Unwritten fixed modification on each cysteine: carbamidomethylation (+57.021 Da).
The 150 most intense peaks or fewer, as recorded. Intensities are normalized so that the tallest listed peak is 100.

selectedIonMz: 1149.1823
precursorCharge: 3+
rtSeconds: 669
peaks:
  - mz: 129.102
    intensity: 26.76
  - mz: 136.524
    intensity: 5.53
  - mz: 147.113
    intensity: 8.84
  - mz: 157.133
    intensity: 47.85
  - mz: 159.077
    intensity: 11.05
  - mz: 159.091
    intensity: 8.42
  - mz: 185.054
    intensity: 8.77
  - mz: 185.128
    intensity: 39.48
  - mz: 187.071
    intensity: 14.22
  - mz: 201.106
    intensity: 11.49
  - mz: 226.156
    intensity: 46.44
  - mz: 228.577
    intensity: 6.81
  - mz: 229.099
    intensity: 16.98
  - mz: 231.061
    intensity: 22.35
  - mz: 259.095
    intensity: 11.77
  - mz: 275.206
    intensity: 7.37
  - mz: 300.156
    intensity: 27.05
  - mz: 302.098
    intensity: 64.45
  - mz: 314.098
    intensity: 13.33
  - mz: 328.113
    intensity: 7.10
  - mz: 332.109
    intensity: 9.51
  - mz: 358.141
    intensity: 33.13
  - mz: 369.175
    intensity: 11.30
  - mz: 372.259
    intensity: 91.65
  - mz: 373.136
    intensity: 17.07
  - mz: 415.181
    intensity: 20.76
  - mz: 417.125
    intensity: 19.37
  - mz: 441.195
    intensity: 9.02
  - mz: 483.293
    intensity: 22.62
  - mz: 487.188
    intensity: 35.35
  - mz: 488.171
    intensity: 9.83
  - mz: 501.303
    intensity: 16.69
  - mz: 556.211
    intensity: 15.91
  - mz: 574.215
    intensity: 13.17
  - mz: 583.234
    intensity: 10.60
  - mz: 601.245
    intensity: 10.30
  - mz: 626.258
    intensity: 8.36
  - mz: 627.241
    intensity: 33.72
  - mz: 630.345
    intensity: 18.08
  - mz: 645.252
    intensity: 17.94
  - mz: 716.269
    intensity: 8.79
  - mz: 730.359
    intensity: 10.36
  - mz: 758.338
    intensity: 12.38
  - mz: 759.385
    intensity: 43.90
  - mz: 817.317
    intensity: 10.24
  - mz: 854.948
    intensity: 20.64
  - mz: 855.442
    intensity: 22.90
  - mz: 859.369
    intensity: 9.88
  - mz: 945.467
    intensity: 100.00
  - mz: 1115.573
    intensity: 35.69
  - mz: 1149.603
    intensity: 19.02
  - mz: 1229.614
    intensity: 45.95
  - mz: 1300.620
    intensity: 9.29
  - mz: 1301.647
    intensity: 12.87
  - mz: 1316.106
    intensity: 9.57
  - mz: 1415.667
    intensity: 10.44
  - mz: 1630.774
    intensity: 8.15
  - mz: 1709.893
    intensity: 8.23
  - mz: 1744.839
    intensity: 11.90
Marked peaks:
129.102	y(1)-H2O
147.113	y(1)
157.133	a(2)
159.077	internal SA
159.091	immonium W
185.128	b(2)
187.071	internal AD
201.106	internal PM-CO
226.156	internal PK
229.099	internal PM
231.061	internal DD
259.095	internal EE
275.206	y(2)
300.156	b(3)
302.098	internal ADD
314.098	internal DDT-H2O
332.109	internal DDT
358.141	internal PME
372.259	y(3)
373.136	internal ADDA
415.181	b(4)
417.125	internal DDAD
483.293	y(4)-H2O
487.188	internal PMEE
501.303	y(4)
574.215	internal WEEE
583.234	b(6)-H2O
601.245	b(6)
630.345	y(5)
645.252	internal PMEESA
716.269	b(7)
759.385	y(6)
817.317	b(8)
945.467	y(7)
1115.573	y(9)
1229.614	y(10)
ID: LADDADDTPMEESALQNTNNANGIWEEEPKK, probability 0.99
Modified residues: none
Calculated mass: 3444.5263 Da
Precursor mass error: -0.4 ppm
Explained intensity: 77%
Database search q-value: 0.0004
Measured neutral mass: 3444.525 Da
Order taken from the database: L1-A2, A5-D6, P9-A21, G23-I24

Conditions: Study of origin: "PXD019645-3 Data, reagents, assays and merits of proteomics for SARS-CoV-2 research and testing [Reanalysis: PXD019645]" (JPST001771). Conditions of this sample: material: cells. Digestion of the proteins employed trypsin. Acquisition was done on Orbitrap Fusion Lumos.